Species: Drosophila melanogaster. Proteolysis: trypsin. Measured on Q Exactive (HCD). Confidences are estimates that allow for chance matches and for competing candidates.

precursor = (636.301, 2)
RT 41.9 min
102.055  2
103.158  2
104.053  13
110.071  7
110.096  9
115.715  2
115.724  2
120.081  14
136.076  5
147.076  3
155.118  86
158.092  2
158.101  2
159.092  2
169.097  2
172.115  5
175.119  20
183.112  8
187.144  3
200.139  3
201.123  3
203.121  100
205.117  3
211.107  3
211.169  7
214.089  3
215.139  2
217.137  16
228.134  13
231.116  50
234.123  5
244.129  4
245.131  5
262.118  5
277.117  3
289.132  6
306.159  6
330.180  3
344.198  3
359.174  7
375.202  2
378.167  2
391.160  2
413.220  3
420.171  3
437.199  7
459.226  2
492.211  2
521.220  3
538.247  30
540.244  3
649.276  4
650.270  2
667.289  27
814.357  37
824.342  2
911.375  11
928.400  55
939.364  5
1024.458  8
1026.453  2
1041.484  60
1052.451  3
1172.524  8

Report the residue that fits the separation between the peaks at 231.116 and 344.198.
The residue matching the gap of 113.082 is leucine or isoleucine (L/I), residue mass 113.084.

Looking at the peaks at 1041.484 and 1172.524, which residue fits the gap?
The separation is 131.040, consistent with methionine (M) at residue mass 131.040.

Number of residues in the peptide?
It has 10 residues.

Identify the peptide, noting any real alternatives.
VMLNFETMMR
Certainty: confident

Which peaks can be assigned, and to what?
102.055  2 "imm(E)"
103.158  2 "unassigned"
104.053  13 "imm(M)"
110.071  7 "unassigned"
110.096  9 "unassigned"
115.715  2 "unassigned"
115.724  2 "unassigned"
120.081  14 "imm(F)"
136.076  5 "unassigned"
147.076  3 "unassigned"
155.118  86 "unassigned"
158.092  2 "y1-NH3"
158.101  2 "unassigned"
159.092  2 "unassigned"
169.097  2 "unassigned"
172.115  5 "unassigned"
175.119  20 "y1"
183.112  8 "unassigned"
187.144  3 "unassigned"
200.139  3 "int(LN-CO)"
201.123  3 "unassigned"
203.121  100 "a2"
205.117  3 "unassigned"
211.107  3 "unassigned"
211.169  7 "unassigned"
214.089  3 "unassigned"
215.139  2 "unassigned"
217.137  16 "int(ML-CO)"
228.134  13 "int(LN)"
231.116  50 "b2"
234.123  5 "int(NF-CO)"
244.129  4 "unassigned"
245.131  5 "int(ML)"
262.118  5 "int(NF)"
277.117  3 "int(FE)"
289.132  6 "y2-NH3"
306.159  6 "y2"
330.180  3 "unassigned"
344.198  3 "b3"
359.174  7 "int(MLN)"
375.202  2 "int(LNF)"
378.167  2 "int(FET)"
391.160  2 "int(NFE)"
413.220  3 "unassigned"
420.171  3 "y3-NH3"
437.199  7 "y3"
459.226  2 "unassigned"
492.211  2 "int(NFET)"
521.220  3 "y4-NH3"
538.247  30 "y4"
540.244  3 "unassigned"
649.276  4 "y5-H2O"
650.270  2 "unassigned"
667.289  27 "y5"
814.357  37 "y6"
824.342  2 "unassigned"
911.375  11 "y7-NH3"
928.400  55 "y7"
939.364  5 "unassigned"
1024.458  8 "y8-NH3"
1026.453  2 "unassigned"
1041.484  60 "y8"
1052.451  3 "unassigned"
1172.524  8 "y9"

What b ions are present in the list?
b2 and b3.

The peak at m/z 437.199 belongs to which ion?
At m/z 437.199: y3, corresponding to the last 3 residues (MMR), charge 1+.